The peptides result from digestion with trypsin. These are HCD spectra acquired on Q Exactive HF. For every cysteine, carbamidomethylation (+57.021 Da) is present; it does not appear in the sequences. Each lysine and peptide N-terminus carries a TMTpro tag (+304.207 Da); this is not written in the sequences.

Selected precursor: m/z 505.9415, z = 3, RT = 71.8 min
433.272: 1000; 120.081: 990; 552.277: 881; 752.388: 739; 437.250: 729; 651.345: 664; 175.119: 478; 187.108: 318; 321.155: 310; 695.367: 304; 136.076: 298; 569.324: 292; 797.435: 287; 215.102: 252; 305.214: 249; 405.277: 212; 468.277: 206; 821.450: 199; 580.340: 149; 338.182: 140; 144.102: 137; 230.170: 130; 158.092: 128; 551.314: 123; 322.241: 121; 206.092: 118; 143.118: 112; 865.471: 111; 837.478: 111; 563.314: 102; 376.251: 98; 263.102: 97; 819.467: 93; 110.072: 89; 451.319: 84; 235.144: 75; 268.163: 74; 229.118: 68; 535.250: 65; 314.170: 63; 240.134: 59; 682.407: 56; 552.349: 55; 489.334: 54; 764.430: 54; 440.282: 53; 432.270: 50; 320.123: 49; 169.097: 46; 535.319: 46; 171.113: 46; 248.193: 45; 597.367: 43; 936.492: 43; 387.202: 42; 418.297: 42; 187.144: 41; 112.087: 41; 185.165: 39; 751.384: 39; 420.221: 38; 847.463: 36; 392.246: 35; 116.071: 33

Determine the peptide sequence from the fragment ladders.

For the precursor at m/z 505.9415 in charge state 3+, the neutral mass is 1514.803 Da.

Here is the y series, read from the C-terminus and starting from water plus a proton (19.018):
y1 175.119: +156.101 = R
y2 338.182: +163.063 = Y
y3 437.250: +99.068 = V
y4 552.277: +115.027 = D
y5 651.345: +99.068 = V
y6 764.430: +113.085 = L/I
y7 821.450: +57.020 = G
Going from the last y ion to the whole peptide (MH+): 694.36 = a gap that this step does not resolve

Stepping through the b ions from the N-terminus, beginning from a proton (1.007):
b1 433.272: +432.265 = Q with the terminal +304.21
b2 580.340: +147.068 = F
b3 695.367: +115.027 = D
b4 752.388: +57.021 = G
b5 865.471: +113.083 = L/I

The peptide QFDGLVDVYR is the match, with a theoretical mass of 1514.805 Da. The masses do not tell L from I, so that choice is not read from the ladders.

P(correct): 99%
Matched peaks:
ion	m/z
b1+	433.272
immonium F	120.081
y4+	552.277
b4+	752.388
y3+	437.250
y5+	651.345
y1+	175.119
int VD-CO	187.108
y2-NH3+	321.155
b3+	695.367
immonium Y	136.076
int VD	215.102
intact tag	305.214
a1+	405.277
y7+	821.450
b2+	580.340
y2+	338.182
y1-NH3+	158.092
int GL-CO	143.118
b5+	865.471
a5+	837.478
b2-NH3+	563.314
int FD	263.102
y4-NH3+	535.250
int VDV	314.170
a2+	552.349
y6+	764.430
int FDG	320.123
int GL	171.113
immonium R-NH3	112.087
y3-NH3+	420.221
b5-H2O+	847.463